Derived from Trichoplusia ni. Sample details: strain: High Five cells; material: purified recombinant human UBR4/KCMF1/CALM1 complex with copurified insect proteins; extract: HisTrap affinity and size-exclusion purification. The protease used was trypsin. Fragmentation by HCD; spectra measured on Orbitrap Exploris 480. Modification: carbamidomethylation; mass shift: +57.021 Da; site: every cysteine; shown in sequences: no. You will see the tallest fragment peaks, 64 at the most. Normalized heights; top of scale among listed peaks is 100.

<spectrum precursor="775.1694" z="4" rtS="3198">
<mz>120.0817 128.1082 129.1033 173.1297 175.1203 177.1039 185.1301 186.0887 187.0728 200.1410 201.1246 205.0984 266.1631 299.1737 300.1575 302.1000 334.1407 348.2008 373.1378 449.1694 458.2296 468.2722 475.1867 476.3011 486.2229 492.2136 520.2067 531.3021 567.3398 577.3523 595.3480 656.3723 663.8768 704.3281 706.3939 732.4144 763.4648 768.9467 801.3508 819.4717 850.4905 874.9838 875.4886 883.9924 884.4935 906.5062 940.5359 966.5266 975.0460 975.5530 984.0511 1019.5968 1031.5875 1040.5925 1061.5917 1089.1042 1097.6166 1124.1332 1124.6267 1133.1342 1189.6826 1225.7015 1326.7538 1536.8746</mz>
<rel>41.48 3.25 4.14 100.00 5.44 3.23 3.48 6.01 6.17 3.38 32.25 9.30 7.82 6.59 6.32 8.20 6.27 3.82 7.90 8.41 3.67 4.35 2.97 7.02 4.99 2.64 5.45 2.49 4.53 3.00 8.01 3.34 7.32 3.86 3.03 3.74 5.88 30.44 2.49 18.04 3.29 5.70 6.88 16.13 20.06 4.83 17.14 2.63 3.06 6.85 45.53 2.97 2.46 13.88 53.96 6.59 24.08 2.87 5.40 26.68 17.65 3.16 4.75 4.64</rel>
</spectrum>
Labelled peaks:
175.1203: y1
468.2722: y4
567.3398: y5
763.4648: y7
850.4905: y8
1061.5917: y10
531.3021: y10++
1189.6826: y11
595.3480: y11++
1326.7538: y12
663.8768: y12++
1536.8746: y14
768.9467: y14++
819.4717: y15++
883.9924: y16++
940.5359: y17++
984.0511: y18++
656.3723: y18+++
1040.5925: y19++
1097.6166: y20++
1133.1342: y21++
966.5266: y27+++
201.1246: b2
874.9838: y16-H2O++
975.0460: y18-H2O++
1031.5875: y19-H2O++
1089.1042: y20-NH3++
1124.1332: y21-H2O++
1124.6267: y21-NH3++
173.1297: a2
177.1039: internal-FG-CO
185.1301: internal-AL
186.0887: internal-AN
187.0728: internal-GE
205.0984: internal-FG
266.1631: internal-HK
299.1737: internal-LAN
300.1575: internal-DAL
302.1000: internal-GED
334.1407: internal-FGE
373.1378: internal-GEDA
449.1694: internal-FGED
476.3011: internal-PLHK
120.0817: imm(F)
875.4886: y16-H2O++ M+1
884.4935: y16++ M+1
975.5530: y18-H2O++ M+1
Likeliest peptide: SIFGEDALANLSIETPLHKPNSPVVGHVR
Chance of being right: 0.99
Runners-up: n/a
Molecular formula: C138H221N39O42
Theoretical neutral mass: 3096.6356 Da
Error: +4.1 ppm
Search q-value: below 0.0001